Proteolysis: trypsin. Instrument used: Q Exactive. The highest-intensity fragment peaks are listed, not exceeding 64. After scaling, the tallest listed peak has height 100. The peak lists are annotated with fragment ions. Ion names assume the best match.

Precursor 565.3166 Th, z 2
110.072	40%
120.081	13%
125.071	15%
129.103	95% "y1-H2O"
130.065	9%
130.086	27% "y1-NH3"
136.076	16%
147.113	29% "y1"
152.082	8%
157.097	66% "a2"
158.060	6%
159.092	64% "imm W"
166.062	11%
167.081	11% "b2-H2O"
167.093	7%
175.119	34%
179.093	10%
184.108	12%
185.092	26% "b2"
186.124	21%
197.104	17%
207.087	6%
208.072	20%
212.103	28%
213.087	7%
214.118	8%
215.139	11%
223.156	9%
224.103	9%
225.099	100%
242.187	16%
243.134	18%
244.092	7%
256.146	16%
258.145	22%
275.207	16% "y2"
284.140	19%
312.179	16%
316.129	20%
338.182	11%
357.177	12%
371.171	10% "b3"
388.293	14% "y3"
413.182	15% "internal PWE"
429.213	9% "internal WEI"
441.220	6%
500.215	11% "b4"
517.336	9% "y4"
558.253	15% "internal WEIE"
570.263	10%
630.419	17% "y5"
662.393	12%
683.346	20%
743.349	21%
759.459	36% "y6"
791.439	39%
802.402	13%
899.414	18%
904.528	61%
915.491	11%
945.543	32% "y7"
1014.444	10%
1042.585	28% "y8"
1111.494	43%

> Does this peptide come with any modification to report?
No reportable modification.

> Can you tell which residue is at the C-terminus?
Lysine, symbol K.

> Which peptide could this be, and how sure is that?
#1 SPWEIELKK, probability 0.99
Apparently also in the isolation window: SGILPNPDTDIEEHR [z=3] - 175.119 = y1, 258.145 = b3, 312.179 = y2, 441.220 = y3, 570.263 = y4, 683.346 = y5, 1014.444 = y8